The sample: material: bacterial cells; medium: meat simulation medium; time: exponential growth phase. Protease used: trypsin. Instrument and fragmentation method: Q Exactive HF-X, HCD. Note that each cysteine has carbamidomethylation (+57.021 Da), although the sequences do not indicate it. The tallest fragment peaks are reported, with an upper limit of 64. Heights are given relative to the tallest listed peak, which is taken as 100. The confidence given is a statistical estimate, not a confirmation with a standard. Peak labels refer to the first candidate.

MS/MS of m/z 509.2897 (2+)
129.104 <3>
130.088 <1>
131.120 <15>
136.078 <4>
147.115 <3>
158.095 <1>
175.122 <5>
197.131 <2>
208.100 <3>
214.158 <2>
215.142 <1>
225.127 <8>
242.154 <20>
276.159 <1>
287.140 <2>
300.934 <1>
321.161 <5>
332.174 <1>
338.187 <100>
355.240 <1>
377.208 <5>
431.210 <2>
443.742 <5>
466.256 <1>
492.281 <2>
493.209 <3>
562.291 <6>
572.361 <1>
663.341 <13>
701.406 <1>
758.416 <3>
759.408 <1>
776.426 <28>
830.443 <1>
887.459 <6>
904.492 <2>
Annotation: 147.115 y1 +K, 276.159 y2 +E, 377.208 y3 +T, 562.291 y5 +GQ, 663.341 y6 +T, 332.174 y6++, 776.426 y7 +L, 904.492 y8 +Q, 242.154 b2 +LQ, 355.240 b3 +L, 129.104 y1-H2O, 130.088 y1-NH3, 758.416 y7-H2O, 887.459 y8-NH3, 443.742 y8-H2O++, 225.127 b2-NH3, 214.158 a2, 197.131 int. LT-H2O, 215.142 int. LT, 287.140 int. TGQ
Match: LQLTGQTEK
P(correct): 99%
Could also be: nothing close
Calculated monoisotopic mass: 1016.5502 Da
Mass error: +14.4 ppm
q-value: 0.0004